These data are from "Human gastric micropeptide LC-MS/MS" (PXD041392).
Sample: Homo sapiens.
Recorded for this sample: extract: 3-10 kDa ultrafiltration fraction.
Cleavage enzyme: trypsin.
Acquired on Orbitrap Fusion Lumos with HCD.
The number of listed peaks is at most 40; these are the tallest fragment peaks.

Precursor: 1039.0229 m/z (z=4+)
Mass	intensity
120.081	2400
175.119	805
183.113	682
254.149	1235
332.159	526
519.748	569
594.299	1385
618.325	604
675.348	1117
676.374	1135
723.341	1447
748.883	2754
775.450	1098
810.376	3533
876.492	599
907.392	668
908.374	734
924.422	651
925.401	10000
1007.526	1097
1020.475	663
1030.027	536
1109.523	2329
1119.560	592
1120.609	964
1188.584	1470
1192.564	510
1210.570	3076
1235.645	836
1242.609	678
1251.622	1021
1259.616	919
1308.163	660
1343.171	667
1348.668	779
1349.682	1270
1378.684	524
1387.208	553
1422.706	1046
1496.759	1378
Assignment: AALPSHVVTMLDNFPTNLHPMSQLSAAVTALN(deam)SESNFAR [0.98]
Mods: deamidation on N32
Molecular formula: C181H286N50O58S2
Calculated mass: 4152.0408 Da
Bonds covered: 21 of 38
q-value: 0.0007
Source protein: Citrate synthase, mitochondrial (CS, O75390)
Location: 145-183
Taxon: Homo sapiens
Residues whose order the peaks leave open: A1-V7, P15-H19, P20-Q23, S25-A26, S35-A38
Explained peaks: 175.12 is y1+; 594.30 is y5+; 723.34 is y6+; 810.38 is y7+; 925.40 is y8+; 519.75 is y9++; 1109.52 is y10+; 1210.57 is y11+; 676.37 is b7+; 775.45 is b8+; 876.49 is b9+; 1007.53 is b10+; 1120.61 is b11+; 1235.65 is b12+; 618.33 is b12++; 1349.68 is b13+; 675.35 is b13++; 1496.76 is b14+; 748.88 is b14++; 1030.03 is b19++; 1251.62 is b23++; 1308.16 is b24++; 1387.21 is b26++; 1422.71 is b27++; 907.39 is y8-H2O+; 908.37 is y8-NH3+; 1020.48 is y9-H2O+; 1192.56 is y11-H2O+; 1242.61 is b23-H2O++; 1343.17 is b25-NH3++; 1378.68 is b26-NH3++; 120.08 is imm(F)